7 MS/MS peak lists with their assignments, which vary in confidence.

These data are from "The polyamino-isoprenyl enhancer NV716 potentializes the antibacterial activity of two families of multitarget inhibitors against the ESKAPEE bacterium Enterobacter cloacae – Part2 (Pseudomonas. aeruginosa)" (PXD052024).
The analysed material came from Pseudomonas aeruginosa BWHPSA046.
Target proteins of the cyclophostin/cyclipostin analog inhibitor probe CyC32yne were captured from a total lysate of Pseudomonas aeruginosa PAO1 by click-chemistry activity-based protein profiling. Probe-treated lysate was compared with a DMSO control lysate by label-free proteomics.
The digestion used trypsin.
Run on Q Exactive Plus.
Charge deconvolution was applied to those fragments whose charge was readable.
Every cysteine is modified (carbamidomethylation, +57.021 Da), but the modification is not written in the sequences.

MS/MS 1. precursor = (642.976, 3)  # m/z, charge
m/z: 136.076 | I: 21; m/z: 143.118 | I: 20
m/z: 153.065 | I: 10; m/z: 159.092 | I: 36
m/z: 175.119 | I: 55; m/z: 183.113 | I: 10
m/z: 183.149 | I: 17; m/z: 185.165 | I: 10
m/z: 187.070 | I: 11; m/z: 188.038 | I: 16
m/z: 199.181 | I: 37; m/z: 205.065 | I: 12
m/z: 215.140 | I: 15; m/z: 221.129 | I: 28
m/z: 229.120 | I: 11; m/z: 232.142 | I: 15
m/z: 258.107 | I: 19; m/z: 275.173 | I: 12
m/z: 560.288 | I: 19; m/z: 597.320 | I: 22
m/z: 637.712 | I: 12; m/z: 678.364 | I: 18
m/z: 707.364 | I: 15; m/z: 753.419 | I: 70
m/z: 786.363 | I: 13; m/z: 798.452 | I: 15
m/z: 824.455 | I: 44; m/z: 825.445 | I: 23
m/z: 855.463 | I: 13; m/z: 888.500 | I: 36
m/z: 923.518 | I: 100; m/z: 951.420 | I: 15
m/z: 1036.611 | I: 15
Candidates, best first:
* GM(ox)DEGEANAIVAGVVWHR, fairly high
Precursor neutral mass: 1925.906 Da
Identified fragments:
m/z: 136.076 | I: 21 unassigned; m/z: 143.118 | I: 20 unassigned
m/z: 153.065 | I: 10 unassigned; m/z: 159.092 | I: 36 imm. W
m/z: 175.119 | I: 55 y1+; m/z: 183.113 | I: 10 unassigned
m/z: 183.149 | I: 17 unassigned; m/z: 185.165 | I: 10 unassigned
m/z: 187.070 | I: 11 EG internal; m/z: 188.038 | I: 16 unassigned
m/z: 199.181 | I: 37 unassigned; m/z: 205.065 | I: 12 b2+
m/z: 215.140 | I: 15 unassigned; m/z: 221.129 | I: 28 unassigned
m/z: 229.120 | I: 11 unassigned; m/z: 232.142 | I: 15 unassigned
m/z: 258.107 | I: 19 GEA internal; m/z: 275.173 | I: 12 unassigned
m/z: 560.288 | I: 19 unassigned; m/z: 597.320 | I: 22 y4+
m/z: 637.712 | I: 12 unassigned; m/z: 678.364 | I: 18 unassigned
m/z: 707.364 | I: 15 unassigned; m/z: 753.419 | I: 70 y6+
m/z: 786.363 | I: 13 unassigned; m/z: 798.452 | I: 15 unassigned
m/z: 824.455 | I: 44 y7+; m/z: 825.445 | I: 23 unassigned
m/z: 855.463 | I: 13 unassigned; m/z: 888.500 | I: 36 unassigned
m/z: 923.518 | I: 100 y8+; m/z: 951.420 | I: 15 unassigned
m/z: 1036.611 | I: 15 y9+

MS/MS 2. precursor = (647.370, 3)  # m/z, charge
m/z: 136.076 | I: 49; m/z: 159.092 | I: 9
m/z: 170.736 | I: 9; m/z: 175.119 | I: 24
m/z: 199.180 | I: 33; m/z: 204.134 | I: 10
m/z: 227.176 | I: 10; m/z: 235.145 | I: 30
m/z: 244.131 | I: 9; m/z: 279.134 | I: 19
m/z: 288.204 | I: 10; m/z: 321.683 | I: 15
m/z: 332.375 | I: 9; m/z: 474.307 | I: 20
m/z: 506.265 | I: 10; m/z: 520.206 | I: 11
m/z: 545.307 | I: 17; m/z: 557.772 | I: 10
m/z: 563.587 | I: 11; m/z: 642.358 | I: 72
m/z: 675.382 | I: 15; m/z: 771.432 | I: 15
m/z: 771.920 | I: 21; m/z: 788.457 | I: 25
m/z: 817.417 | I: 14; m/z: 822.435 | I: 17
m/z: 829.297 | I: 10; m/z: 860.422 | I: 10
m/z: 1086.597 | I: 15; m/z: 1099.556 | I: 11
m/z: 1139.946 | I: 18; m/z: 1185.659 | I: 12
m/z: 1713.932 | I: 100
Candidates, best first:
* LLAFRPGTTEVIPGLAER, fairly high
Precursor neutral mass: 1939.088 Da
Identified fragments:
m/z: 136.076 | I: 49 unassigned; m/z: 159.092 | I: 9 unassigned
m/z: 170.736 | I: 9 unassigned; m/z: 175.119 | I: 24 y1+
m/z: 199.180 | I: 33 a2+; m/z: 204.134 | I: 10 unassigned
m/z: 227.176 | I: 10 b2+; m/z: 235.145 | I: 30 unassigned
m/z: 244.131 | I: 9 unassigned; m/z: 279.134 | I: 19 unassigned
m/z: 288.204 | I: 10 unassigned; m/z: 321.683 | I: 15 y6++
m/z: 332.375 | I: 9 unassigned; m/z: 474.307 | I: 20 unassigned
m/z: 506.265 | I: 10 unassigned; m/z: 520.206 | I: 11 unassigned
m/z: 545.307 | I: 17 y5+; m/z: 557.772 | I: 10 unassigned
m/z: 563.587 | I: 11 unassigned; m/z: 642.358 | I: 72 y6+
m/z: 675.382 | I: 15 unassigned; m/z: 771.432 | I: 15 unassigned
m/z: 771.920 | I: 21 unassigned; m/z: 788.457 | I: 25 unassigned
m/z: 817.417 | I: 14 unassigned; m/z: 822.435 | I: 17 unassigned
m/z: 829.297 | I: 10 unassigned; m/z: 860.422 | I: 10 unassigned
m/z: 1086.597 | I: 15 b10+; m/z: 1099.556 | I: 11 unassigned
m/z: 1139.946 | I: 18 unassigned; m/z: 1185.659 | I: 12 b11+
m/z: 1713.932 | I: 100 y16+

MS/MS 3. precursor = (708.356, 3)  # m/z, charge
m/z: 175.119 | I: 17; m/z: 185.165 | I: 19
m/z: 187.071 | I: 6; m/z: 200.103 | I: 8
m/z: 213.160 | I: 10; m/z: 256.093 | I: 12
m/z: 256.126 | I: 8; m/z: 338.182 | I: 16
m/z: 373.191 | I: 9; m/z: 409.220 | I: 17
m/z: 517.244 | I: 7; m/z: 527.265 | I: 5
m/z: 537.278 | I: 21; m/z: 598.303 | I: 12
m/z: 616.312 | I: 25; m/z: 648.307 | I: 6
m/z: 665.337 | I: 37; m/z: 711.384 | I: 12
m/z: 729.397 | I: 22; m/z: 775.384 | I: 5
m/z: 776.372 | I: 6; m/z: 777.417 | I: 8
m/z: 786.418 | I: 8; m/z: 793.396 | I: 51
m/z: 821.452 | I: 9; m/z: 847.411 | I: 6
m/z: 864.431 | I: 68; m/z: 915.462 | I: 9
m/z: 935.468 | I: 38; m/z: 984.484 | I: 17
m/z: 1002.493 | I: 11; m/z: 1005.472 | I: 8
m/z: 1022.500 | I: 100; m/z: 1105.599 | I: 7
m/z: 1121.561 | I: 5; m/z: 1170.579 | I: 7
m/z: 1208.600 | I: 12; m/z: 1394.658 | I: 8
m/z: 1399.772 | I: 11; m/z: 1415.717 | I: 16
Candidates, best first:
* VLCATAIGESVSAAQQQAYR, high
Precursor neutral mass: 2122.046 Da
Identified fragments:
m/z: 175.119 | I: 17 y1+; m/z: 185.165 | I: 19 a2+
m/z: 187.071 | I: 6 GE internal; m/z: 200.103 | I: 8 AQ internal
m/z: 213.160 | I: 10 b2+; m/z: 256.093 | I: 12 unassigned
m/z: 256.126 | I: 8 unassigned; m/z: 338.182 | I: 16 y2+
m/z: 373.191 | I: 9 b3+; m/z: 409.220 | I: 17 y3+
m/z: 517.244 | I: 7 unassigned; m/z: 527.265 | I: 5 b5-H2O+
m/z: 537.278 | I: 21 y4+; m/z: 598.303 | I: 12 b6-H2O+
m/z: 616.312 | I: 25 b6+; m/z: 648.307 | I: 6 y5-NH3+
m/z: 665.337 | I: 37 y5+; m/z: 711.384 | I: 12 b7-H2O+
m/z: 729.397 | I: 22 b7+; m/z: 775.384 | I: 5 unassigned
m/z: 776.372 | I: 6 y6-NH3+; m/z: 777.417 | I: 8 unassigned
m/z: 786.418 | I: 8 b8+; m/z: 793.396 | I: 51 y6+
m/z: 821.452 | I: 9 unassigned; m/z: 847.411 | I: 6 y7-NH3+
m/z: 864.431 | I: 68 y7+; m/z: 915.462 | I: 9 b9+
m/z: 935.468 | I: 38 y8+; m/z: 984.484 | I: 17 b10-H2O+
m/z: 1002.493 | I: 11 b10+; m/z: 1005.472 | I: 8 y9-NH3+
m/z: 1022.500 | I: 100 y9+; m/z: 1105.599 | I: 7 unassigned
m/z: 1121.561 | I: 5 y10+; m/z: 1170.579 | I: 7 b12-H2O+
m/z: 1208.600 | I: 12 y11+; m/z: 1394.658 | I: 8 y13+
m/z: 1399.772 | I: 11 unassigned; m/z: 1415.717 | I: 16 unassigned

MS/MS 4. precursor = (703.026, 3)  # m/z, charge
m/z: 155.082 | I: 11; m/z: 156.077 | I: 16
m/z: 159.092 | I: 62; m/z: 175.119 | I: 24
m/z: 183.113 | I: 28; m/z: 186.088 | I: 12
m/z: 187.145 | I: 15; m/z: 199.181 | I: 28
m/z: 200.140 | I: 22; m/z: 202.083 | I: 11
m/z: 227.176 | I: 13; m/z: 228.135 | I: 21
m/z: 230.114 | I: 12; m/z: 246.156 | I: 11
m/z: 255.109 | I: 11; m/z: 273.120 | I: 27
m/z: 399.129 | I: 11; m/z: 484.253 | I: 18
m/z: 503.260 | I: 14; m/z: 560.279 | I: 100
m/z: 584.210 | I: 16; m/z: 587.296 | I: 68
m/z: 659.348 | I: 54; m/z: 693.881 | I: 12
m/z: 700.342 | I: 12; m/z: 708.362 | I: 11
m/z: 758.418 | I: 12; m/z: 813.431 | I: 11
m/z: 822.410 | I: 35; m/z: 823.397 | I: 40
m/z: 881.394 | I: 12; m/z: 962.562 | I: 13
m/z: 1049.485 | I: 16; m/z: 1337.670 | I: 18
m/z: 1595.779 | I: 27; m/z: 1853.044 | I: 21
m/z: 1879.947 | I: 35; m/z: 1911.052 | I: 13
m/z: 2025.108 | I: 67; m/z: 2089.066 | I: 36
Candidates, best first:
* QVGPIQFSGELKDGEEVFK, low
Precursor neutral mass: 2106.056 Da
Identified fragments:
m/z: 155.082 | I: 11 unassigned; m/z: 156.077 | I: 16 unassigned
m/z: 159.092 | I: 62 unassigned; m/z: 175.119 | I: 24 unassigned
m/z: 183.113 | I: 28 unassigned; m/z: 186.088 | I: 12 unassigned
m/z: 187.145 | I: 15 unassigned; m/z: 199.181 | I: 28 unassigned
m/z: 200.140 | I: 22 a2+; m/z: 202.083 | I: 11 unassigned
m/z: 227.176 | I: 13 unassigned; m/z: 228.135 | I: 21 b2+
m/z: 230.114 | I: 12 unassigned; m/z: 246.156 | I: 11 unassigned
m/z: 255.109 | I: 11 unassigned; m/z: 273.120 | I: 27 unassigned
m/z: 399.129 | I: 11 unassigned; m/z: 484.253 | I: 18 unassigned
m/z: 503.260 | I: 14 unassigned; m/z: 560.279 | I: 100 unassigned
m/z: 584.210 | I: 16 unassigned; m/z: 587.296 | I: 68 unassigned
m/z: 659.348 | I: 54 unassigned; m/z: 693.881 | I: 12 unassigned
m/z: 700.342 | I: 12 unassigned; m/z: 708.362 | I: 11 y6+
m/z: 758.418 | I: 12 unassigned; m/z: 813.431 | I: 11 unassigned
m/z: 822.410 | I: 35 unassigned; m/z: 823.397 | I: 40 y7+
m/z: 881.394 | I: 12 unassigned; m/z: 962.562 | I: 13 unassigned
m/z: 1049.485 | I: 16 unassigned; m/z: 1337.670 | I: 18 y12+
m/z: 1595.779 | I: 27 y14-NH3+; m/z: 1853.044 | I: 21 unassigned
m/z: 1879.947 | I: 35 y17+; m/z: 1911.052 | I: 13 unassigned
m/z: 2025.108 | I: 67 unassigned; m/z: 2089.066 | I: 36 unassigned

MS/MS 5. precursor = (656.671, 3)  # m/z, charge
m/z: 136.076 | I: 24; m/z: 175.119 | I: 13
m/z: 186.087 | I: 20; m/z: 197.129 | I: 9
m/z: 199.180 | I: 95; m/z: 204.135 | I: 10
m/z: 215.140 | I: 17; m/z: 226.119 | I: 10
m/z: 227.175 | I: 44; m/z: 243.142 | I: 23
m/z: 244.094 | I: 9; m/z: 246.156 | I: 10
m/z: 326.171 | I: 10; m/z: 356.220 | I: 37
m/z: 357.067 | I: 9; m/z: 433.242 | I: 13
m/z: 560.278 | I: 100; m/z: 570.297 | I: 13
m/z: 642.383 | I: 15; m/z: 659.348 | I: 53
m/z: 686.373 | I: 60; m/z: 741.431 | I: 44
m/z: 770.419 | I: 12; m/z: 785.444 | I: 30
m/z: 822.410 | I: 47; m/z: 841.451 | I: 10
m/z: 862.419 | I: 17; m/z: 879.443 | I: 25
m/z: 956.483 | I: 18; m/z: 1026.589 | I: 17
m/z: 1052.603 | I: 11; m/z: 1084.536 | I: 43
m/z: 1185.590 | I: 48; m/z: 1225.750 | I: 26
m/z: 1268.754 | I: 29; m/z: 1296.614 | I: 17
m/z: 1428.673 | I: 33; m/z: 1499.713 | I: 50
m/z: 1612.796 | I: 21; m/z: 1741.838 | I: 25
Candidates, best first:
* LIEIANETGADAISHGATGK, high
Precursor neutral mass: 1966.991 Da
Identified fragments:
m/z: 136.076 | I: 24 unassigned; m/z: 175.119 | I: 13 unassigned
m/z: 186.087 | I: 20 AN internal; m/z: 197.129 | I: 9 unassigned
m/z: 199.180 | I: 95 a2+; m/z: 204.135 | I: 10 y2+
m/z: 215.140 | I: 17 unassigned; m/z: 226.119 | I: 10 unassigned
m/z: 227.175 | I: 44 b2+; m/z: 243.142 | I: 23 unassigned
m/z: 244.094 | I: 9 NE internal; m/z: 246.156 | I: 10 unassigned
m/z: 326.171 | I: 10 unassigned; m/z: 356.220 | I: 37 b3+
m/z: 357.067 | I: 9 unassigned; m/z: 433.242 | I: 13 y5+
m/z: 560.278 | I: 100 unassigned; m/z: 570.297 | I: 13 y6+
m/z: 642.383 | I: 15 unassigned; m/z: 659.348 | I: 53 unassigned
m/z: 686.373 | I: 60 unassigned; m/z: 741.431 | I: 44 unassigned
m/z: 770.419 | I: 12 y8+; m/z: 785.444 | I: 30 unassigned
m/z: 822.410 | I: 47 unassigned; m/z: 841.451 | I: 10 y9+
m/z: 862.419 | I: 17 y18-H2O++; m/z: 879.443 | I: 25 unassigned
m/z: 956.483 | I: 18 y10+; m/z: 1026.589 | I: 17 unassigned
m/z: 1052.603 | I: 11 unassigned; m/z: 1084.536 | I: 43 y12+
m/z: 1185.590 | I: 48 y13+; m/z: 1225.750 | I: 26 unassigned
m/z: 1268.754 | I: 29 unassigned; m/z: 1296.614 | I: 17 y14-H2O+
m/z: 1428.673 | I: 33 y15+; m/z: 1499.713 | I: 50 y16+
m/z: 1612.796 | I: 21 y17+; m/z: 1741.838 | I: 25 y18+

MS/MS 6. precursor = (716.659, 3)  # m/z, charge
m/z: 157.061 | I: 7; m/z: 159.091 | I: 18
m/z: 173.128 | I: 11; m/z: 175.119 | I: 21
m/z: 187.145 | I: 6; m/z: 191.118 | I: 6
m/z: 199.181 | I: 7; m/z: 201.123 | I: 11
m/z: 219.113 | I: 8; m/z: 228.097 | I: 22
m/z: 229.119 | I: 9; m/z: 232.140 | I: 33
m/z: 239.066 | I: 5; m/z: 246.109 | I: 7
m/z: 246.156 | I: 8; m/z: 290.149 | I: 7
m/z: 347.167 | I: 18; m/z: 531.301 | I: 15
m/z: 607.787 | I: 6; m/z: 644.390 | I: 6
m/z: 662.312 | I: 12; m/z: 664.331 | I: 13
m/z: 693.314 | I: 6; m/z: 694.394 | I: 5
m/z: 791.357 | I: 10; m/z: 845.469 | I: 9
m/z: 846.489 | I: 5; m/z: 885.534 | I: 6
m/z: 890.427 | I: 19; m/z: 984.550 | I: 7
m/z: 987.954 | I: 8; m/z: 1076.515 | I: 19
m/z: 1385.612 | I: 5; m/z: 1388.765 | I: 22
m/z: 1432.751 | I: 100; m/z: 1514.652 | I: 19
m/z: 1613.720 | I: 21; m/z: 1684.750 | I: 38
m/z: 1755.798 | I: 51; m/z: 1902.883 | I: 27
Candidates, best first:
* SSAFAAVEGDHWVESLDDGR, high
Precursor neutral mass: 2146.955 Da
Identified fragments:
m/z: 157.061 | I: 7 b2-H2O+; m/z: 159.091 | I: 18 imm. W
m/z: 173.128 | I: 11 SL-CO internal; m/z: 175.119 | I: 21 y1+
m/z: 187.145 | I: 6 unassigned; m/z: 191.118 | I: 6 AF-CO internal
m/z: 199.181 | I: 7 unassigned; m/z: 201.123 | I: 11 SL internal
m/z: 219.113 | I: 8 AF internal; m/z: 228.097 | I: 22 b3-H2O+
m/z: 229.119 | I: 9 VE internal; m/z: 232.140 | I: 33 y2+
m/z: 239.066 | I: 5 unassigned; m/z: 246.109 | I: 7 b3+
m/z: 246.156 | I: 8 unassigned; m/z: 290.149 | I: 7 AFA internal
m/z: 347.167 | I: 18 y3+; m/z: 531.301 | I: 15 unassigned
m/z: 607.787 | I: 6 unassigned; m/z: 644.390 | I: 6 unassigned
m/z: 662.312 | I: 12 y6+; m/z: 664.331 | I: 13 unassigned
m/z: 693.314 | I: 6 y12++; m/z: 694.394 | I: 5 unassigned
m/z: 791.357 | I: 10 y7+; m/z: 845.469 | I: 9 unassigned
m/z: 846.489 | I: 5 unassigned; m/z: 885.534 | I: 6 unassigned
m/z: 890.427 | I: 19 y8+; m/z: 984.550 | I: 7 unassigned
m/z: 987.954 | I: 8 unassigned; m/z: 1076.515 | I: 19 y9+
m/z: 1385.612 | I: 5 y12+; m/z: 1388.765 | I: 22 unassigned
m/z: 1432.751 | I: 100 unassigned; m/z: 1514.652 | I: 19 y13+
m/z: 1613.720 | I: 21 y14+; m/z: 1684.750 | I: 38 y15+
m/z: 1755.798 | I: 51 y16+; m/z: 1902.883 | I: 27 y17+

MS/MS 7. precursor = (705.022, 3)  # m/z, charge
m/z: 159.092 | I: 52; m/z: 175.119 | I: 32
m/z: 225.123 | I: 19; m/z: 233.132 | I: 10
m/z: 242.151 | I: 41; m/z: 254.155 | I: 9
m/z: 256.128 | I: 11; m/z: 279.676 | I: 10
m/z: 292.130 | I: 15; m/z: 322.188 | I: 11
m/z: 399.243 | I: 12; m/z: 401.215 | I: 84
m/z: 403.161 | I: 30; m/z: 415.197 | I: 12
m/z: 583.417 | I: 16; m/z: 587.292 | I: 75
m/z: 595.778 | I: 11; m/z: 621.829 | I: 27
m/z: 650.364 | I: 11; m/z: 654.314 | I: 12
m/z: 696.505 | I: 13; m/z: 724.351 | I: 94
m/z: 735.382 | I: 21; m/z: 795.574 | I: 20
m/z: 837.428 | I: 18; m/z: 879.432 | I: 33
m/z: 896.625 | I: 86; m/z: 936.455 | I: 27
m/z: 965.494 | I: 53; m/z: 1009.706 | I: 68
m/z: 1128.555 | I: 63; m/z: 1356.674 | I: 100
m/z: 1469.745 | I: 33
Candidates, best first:
* LQTDWLDLYQLHWPER, high
Precursor neutral mass: 2112.044 Da
Identified fragments:
m/z: 159.092 | I: 52 imm. W; m/z: 175.119 | I: 32 y1+
m/z: 225.123 | I: 19 b2-NH3+; m/z: 233.132 | I: 10 unassigned
m/z: 242.151 | I: 41 b2+; m/z: 254.155 | I: 9 unassigned
m/z: 256.128 | I: 11 unassigned; m/z: 279.676 | I: 10 unassigned
m/z: 292.130 | I: 15 YQ internal; m/z: 322.188 | I: 11 unassigned
m/z: 399.243 | I: 12 unassigned; m/z: 401.215 | I: 84 y3+
m/z: 403.161 | I: 30 TDW internal; m/z: 415.197 | I: 12 DWL internal
m/z: 583.417 | I: 16 unassigned; m/z: 587.292 | I: 75 y4+
m/z: 595.778 | I: 11 unassigned; m/z: 621.829 | I: 27 unassigned
m/z: 650.364 | I: 11 unassigned; m/z: 654.314 | I: 12 unassigned
m/z: 696.505 | I: 13 unassigned; m/z: 724.351 | I: 94 y5+
m/z: 735.382 | I: 21 y11++; m/z: 795.574 | I: 20 unassigned
m/z: 837.428 | I: 18 y6+; m/z: 879.432 | I: 33 unassigned
m/z: 896.625 | I: 86 unassigned; m/z: 936.455 | I: 27 y14++
m/z: 965.494 | I: 53 y7+; m/z: 1009.706 | I: 68 unassigned
m/z: 1128.555 | I: 63 y8+; m/z: 1356.674 | I: 100 y10+
m/z: 1469.745 | I: 33 y11+